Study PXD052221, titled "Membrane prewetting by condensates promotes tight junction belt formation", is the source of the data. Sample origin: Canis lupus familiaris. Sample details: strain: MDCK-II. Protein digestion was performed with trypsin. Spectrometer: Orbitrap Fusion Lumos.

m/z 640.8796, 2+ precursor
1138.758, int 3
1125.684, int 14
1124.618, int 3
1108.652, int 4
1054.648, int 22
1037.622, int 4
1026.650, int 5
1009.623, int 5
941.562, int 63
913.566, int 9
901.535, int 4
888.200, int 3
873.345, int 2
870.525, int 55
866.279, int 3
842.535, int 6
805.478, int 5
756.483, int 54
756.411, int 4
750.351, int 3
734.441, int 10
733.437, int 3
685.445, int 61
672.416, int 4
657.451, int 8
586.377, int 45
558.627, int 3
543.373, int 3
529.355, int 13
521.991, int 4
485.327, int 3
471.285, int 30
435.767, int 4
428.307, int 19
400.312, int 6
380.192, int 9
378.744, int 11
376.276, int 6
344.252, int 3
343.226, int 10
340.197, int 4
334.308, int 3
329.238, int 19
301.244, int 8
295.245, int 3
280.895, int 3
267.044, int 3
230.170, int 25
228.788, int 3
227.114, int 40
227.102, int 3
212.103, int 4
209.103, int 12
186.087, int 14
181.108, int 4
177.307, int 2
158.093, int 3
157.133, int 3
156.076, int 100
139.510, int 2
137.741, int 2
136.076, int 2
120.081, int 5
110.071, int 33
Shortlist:
1. [+229.1629]-VVTGVANALAH, very high
Mods: a TMT 6/10/11-plex tag on the N-terminus
Monoisotopic mass: 1279.7451 Da
Precursor mass error: -0.4 ppm
Intensity explained: 79%
Bonds covered: 10 of 10
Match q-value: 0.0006
Protein: Hemoglobin fetal subunit beta (P02081)
Protein positions: 132-142
Observed mass: 1279.745 Da
Peptide ends: one end was not made by the enzyme
Stretches of unproven order: none
Assigned peaks:
110.071 imm(H)
156.076 y1
158.093 int(AN-CO)
186.087 int(AN)
209.103 y2-H2O
227.114 y2
230.170 cleaved tag
301.244 a1
329.238 b1
340.197 y3
400.312 a2
428.307 b2
529.355 b3
586.377 b4
657.451 a5
685.445 b5
756.483 b6
842.535 a7
870.525 b7
913.566 a8
941.562 b8
1026.650 a9
1037.622 b9-NH3
1054.648 b9
1108.652 b10-NH3
1125.684 b10